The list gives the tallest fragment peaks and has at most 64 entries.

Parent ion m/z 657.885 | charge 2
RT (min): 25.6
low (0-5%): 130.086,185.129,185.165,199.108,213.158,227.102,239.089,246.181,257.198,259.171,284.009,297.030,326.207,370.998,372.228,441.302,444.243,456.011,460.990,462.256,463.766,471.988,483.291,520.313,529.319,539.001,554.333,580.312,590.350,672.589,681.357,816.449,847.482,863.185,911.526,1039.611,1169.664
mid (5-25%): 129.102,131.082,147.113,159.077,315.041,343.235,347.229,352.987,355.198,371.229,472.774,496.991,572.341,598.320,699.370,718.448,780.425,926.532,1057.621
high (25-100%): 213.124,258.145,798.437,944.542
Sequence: SAVIPEKKDTVK
Confidence: 0.99
Also possible: n/a
Mods: none
Molecular formula: C58H103N15O19
Theoretical neutral mass: 1313.7555 Da
Bond coverage: 10 of 11
Precursor neutral mass: 1313.755 Da
Stretches of unproven order: S1-A2
Annotated peaks:
- 258.145: b3
- 944.542: y8
- 159.077: b2
- 472.774: y8^2
- 129.102: y1-18
- 1057.621: y9
- 926.532: y8-18
- 371.229: b4
- 131.082: a2
- 343.235: a4
- 718.448: y6
- 147.113: y1
- 347.229: y3
- 355.198: int(PEK)
- 572.341: y5-18
- 598.320: int(PEKKD)
- 699.370: int(PEKKDT)
- 130.086: y1-17
- 462.256: y4
- 185.165: int(VI-28)
- 227.102: int(PE)
- 590.350: y5
- 847.482: y7
- 483.291: int(PEKK)
- 529.319: y9^2
- 213.158: int(VI)
- 246.181: y2
- 444.243: y4-18
- 257.198: int(KK)
- 1039.611: y9-18
- 199.108: int(PE-28)
- 520.313: y9-18^2
- 463.766: y8-18^2

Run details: Sample: Homo sapiens. For digestion, trypsin was used. Fragmentation | HCD.